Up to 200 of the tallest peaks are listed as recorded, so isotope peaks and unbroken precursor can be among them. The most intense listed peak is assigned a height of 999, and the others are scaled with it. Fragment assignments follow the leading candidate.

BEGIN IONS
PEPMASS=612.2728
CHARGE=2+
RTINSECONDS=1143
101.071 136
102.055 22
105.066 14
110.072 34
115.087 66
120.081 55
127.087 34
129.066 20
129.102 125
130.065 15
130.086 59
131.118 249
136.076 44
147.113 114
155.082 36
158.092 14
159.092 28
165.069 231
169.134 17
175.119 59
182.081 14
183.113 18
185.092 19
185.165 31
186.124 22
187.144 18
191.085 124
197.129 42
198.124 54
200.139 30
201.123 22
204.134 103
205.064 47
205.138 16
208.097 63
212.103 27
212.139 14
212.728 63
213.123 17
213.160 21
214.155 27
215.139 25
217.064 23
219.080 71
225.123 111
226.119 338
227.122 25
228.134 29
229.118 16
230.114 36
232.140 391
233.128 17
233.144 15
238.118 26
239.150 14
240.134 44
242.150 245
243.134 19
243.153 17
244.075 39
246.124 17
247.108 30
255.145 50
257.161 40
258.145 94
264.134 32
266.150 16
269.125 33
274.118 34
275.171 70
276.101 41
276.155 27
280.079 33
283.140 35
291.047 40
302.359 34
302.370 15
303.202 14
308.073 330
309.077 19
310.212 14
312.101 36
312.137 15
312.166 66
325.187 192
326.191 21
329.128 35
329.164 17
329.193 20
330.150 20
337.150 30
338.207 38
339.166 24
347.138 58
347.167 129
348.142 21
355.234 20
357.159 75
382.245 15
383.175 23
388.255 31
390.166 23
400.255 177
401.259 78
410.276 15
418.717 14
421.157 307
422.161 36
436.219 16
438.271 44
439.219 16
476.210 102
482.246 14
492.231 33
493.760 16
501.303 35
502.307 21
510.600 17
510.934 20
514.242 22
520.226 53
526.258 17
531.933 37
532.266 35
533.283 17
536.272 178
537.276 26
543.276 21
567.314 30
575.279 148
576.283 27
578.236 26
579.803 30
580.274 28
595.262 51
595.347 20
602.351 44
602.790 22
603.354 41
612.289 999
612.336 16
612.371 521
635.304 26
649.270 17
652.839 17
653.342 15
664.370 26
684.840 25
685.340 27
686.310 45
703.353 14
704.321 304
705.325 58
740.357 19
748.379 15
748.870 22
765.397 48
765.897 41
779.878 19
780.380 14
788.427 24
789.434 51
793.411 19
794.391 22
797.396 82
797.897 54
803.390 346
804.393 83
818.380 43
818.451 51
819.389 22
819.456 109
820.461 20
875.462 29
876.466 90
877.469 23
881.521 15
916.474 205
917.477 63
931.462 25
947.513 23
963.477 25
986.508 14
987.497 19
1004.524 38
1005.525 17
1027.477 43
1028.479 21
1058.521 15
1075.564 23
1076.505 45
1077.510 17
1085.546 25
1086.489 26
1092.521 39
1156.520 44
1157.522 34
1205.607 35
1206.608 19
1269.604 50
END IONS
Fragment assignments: 175.119 y1+ +R; 232.140 y2+ +G; 347.167 y3+ +N[+0.9840]; 476.210 y4+ +E; 575.279 y5+ +V; 704.321 y6+ +E; 803.390 y7+ +V; 916.474 y8+ +L; 1076.505 y9+ +C[+57.0215]; 308.073 b2+ +M[+15.9949]C[+57.0215]; 421.157 b3+ +L; 520.226 b4+ +V; 649.270 b5+ +E; 158.092 y1-NH3+; 686.310 y6-H2O+; 244.075 b2-CH4SO+; 357.159 b3-CH4SO+; 280.079 a2+; 492.231 a4+; 580.274 precursor-CH4SO++; 102.055 imm E; 233.144 y2+ M+1; 309.077 b2+ M+1; 422.161 b3+ M+1; 576.283 y5+ M+1; 705.325 y6+ M+1; 804.393 y7+ M+1; 917.477 y8+ M+1; 1077.510 y9+ M+1
First choice: M[+15.9949]C[+57.0215]LVEVEN[+0.9840]GR [99%]
Mods: oxidation on M1, carbamidomethylation on C2 and deamidation on N8; Formula: C48H82N14O19S2; Calculated monoisotopic mass: 1222.5322 Da; Mass error: -0.9 ppm; Observed mass: 1222.531 Da; Residues whose order the peaks leave open: none

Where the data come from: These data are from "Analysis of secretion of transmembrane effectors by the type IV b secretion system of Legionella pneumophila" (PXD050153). The origin of the sample is Legionella pneumophila. Protein digestion was performed with trypsin. MS/MS on Q Exactive, fragmentation by HCD.